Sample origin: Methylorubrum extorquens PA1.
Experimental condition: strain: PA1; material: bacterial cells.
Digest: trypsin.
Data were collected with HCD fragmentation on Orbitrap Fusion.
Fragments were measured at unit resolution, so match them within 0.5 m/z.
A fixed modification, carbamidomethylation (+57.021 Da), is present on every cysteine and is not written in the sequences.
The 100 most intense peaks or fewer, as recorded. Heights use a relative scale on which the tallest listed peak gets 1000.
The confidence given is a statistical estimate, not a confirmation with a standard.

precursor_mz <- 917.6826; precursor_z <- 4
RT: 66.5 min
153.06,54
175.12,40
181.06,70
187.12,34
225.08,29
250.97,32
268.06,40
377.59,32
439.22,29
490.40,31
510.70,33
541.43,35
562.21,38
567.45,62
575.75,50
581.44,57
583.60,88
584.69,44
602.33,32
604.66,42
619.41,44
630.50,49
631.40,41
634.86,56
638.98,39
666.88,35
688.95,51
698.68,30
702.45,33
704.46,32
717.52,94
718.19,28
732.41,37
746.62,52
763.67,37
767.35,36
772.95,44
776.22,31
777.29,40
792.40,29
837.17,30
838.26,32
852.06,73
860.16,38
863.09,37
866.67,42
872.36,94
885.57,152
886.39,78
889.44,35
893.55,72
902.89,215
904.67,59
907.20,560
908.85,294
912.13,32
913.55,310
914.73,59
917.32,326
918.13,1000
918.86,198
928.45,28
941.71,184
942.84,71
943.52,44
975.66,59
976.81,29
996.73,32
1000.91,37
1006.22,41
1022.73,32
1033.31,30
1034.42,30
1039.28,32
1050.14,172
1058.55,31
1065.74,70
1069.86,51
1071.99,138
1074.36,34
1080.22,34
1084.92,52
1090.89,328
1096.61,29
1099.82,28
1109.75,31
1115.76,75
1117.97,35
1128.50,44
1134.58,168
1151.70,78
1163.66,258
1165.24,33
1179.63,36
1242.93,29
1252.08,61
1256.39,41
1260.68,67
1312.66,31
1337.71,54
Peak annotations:
ion	m/z
y5	619.41
y6 +L	732.41
y11	1260.68
y16^2+	885.57
y19^2+ +TDL	1050.14
y20^2+ +M	1115.76
y22^2+ +GA	1179.63
y24^2+ +GS	1252.08
y26^2+ +GD	1337.71
y33^3+	1090.89
y34^3+ +M	1134.58
y35^3+ +S	1163.66
b1 +[+43.0058]-H	181.06
b2 +S	268.06
b19^2+	893.55
y8-NH3	943.52
b8-NH3	792.40
b11-NH3	1034.42
a1	153.06
b20-NH3^2+ or y17^2+	941.71
precursor-H2O^4+	913.55
Potential peptides: {"[+43.0058]-HSMGPGAQGKGDGSGAMTDLPEGILGENEVLSNRDK": "favoured, 80%"}
Precursor neutral mass: 3666.701 Da